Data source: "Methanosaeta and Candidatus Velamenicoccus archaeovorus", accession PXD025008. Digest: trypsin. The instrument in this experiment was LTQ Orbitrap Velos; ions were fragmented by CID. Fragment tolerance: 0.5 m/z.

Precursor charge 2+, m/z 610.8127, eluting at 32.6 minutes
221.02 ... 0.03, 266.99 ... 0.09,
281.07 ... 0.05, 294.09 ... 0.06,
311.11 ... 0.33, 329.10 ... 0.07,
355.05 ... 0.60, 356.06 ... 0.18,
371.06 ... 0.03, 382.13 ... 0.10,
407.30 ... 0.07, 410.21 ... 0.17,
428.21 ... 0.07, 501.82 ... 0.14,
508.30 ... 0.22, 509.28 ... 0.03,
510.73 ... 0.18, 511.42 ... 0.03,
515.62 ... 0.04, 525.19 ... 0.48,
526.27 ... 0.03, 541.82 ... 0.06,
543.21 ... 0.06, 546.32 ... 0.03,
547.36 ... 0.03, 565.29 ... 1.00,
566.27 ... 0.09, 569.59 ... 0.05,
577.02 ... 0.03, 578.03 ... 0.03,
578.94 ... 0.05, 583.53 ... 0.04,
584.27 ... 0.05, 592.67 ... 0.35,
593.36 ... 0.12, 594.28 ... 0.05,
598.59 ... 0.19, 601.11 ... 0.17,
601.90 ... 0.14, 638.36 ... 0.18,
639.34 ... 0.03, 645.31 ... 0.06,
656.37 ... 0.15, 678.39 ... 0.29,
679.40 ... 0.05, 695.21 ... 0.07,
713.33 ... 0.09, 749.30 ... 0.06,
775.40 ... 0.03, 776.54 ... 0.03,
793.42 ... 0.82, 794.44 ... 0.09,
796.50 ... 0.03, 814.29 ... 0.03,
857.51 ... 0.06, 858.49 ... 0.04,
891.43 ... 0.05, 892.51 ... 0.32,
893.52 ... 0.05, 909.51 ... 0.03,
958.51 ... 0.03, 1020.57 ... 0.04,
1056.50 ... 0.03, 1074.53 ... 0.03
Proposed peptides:
1. EAQVDIGTIM(ox)K (secure)
Calculated monoisotopic mass: 1219.6118 Da
Error: -0.8 ppm
Intensity explained: 63%
Neutral mass: 1219.611 Da
Explained peaks: 294.09 (y2+); 407.30 (y3+); 508.30 (y4+); 565.29 (y5+); 678.39 (y6+); 793.42 (y7+); 892.51 (y8+); 1020.57 (y9+); 510.73 (y9++); 546.32 (y10++); 329.10 (b3+); 428.21 (b4+); 543.21 (b5+); 656.37 (b6+); 713.33 (b7+); 814.29 (b8+); 775.40 (y7-H2O+); 501.82 (y9-H2O++); 311.11 (b3-H2O+); 410.21 (b4-H2O+); 525.19 (b5-H2O+); 638.36 (b6-H2O+); 909.51 (b9-H2O+); 1056.50 (b10-H2O+); 509.28 (y4+ isotope); 566.27 (y5+ isotope); 679.40 (y6+ isotope); 794.44 (y7+ isotope); 893.52 (y8+ isotope)